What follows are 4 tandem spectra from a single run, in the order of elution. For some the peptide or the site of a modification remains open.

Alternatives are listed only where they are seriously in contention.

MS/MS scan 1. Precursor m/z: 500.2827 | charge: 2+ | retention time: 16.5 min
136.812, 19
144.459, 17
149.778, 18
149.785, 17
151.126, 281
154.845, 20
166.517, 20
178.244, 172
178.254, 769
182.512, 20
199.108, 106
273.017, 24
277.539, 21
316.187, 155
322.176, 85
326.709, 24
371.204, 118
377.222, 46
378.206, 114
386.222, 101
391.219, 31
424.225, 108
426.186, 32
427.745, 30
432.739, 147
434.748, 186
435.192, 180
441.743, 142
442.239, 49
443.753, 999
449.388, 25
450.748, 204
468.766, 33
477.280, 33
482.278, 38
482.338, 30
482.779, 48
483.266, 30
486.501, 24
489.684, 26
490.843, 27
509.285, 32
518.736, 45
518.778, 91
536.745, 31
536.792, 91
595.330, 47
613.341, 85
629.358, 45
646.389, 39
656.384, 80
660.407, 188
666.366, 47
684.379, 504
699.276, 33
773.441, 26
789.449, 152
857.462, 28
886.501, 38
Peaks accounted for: 316.187 [y3] | 371.204 [b3] | 391.219 [b7++] | 432.739 [b8-H2O++] | 441.743 [b8++] | 595.330 [b5-H2O] | 613.341 [b5] | 629.358 [y6] | 656.384 [a6] | 666.366 [b6-H2O] | 684.379 [b6]
Proposed sequence: RVDKNAPTV
Probability: 85%

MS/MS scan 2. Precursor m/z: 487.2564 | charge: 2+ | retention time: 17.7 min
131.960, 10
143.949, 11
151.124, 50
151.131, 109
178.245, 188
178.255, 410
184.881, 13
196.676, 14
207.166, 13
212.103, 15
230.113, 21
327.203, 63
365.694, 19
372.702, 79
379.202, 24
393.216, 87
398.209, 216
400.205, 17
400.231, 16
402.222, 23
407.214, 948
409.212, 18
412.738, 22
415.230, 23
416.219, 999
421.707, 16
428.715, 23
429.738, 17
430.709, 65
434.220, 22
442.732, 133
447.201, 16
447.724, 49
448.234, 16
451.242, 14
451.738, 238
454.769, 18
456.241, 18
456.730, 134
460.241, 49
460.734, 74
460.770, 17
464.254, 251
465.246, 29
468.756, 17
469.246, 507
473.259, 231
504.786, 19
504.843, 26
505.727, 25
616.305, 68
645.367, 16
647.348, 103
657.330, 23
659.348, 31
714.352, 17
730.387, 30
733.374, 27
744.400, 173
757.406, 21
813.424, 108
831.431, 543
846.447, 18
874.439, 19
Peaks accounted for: -
Proposed sequence: none found

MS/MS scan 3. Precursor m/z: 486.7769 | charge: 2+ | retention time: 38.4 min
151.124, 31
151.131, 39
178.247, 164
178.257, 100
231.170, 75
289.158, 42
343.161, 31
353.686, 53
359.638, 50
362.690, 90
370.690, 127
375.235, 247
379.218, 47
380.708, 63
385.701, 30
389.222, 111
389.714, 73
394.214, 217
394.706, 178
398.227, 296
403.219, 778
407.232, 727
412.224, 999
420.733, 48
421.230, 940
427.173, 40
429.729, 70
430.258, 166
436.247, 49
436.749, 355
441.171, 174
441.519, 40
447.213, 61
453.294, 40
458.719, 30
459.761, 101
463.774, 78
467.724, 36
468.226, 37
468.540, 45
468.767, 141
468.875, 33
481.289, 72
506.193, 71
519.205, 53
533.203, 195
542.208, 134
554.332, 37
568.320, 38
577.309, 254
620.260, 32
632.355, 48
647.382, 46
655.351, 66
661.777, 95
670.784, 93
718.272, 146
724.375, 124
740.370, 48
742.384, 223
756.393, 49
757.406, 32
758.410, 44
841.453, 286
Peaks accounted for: -
Proposed sequence: unassigned

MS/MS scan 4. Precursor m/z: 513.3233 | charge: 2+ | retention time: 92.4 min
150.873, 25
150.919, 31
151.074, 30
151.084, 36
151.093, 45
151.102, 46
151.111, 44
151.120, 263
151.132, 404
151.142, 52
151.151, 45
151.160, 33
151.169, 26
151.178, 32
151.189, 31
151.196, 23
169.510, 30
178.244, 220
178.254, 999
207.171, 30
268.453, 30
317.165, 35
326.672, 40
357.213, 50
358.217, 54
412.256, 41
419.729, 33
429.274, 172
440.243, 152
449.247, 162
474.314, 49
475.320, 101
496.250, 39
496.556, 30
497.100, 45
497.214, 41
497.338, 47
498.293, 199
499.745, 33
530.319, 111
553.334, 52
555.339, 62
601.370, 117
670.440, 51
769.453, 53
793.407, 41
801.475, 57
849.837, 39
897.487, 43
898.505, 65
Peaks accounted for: -
Proposed sequence: unknown

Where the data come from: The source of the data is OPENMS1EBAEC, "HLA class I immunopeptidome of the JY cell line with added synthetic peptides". The sample comes from Homo sapiens. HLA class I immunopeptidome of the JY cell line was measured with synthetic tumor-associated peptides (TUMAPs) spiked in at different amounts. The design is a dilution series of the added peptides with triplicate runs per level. Conditions of this sample: strain: JY cell line. The peptides were not produced by a protease digestion step. Fragmentation method: CID.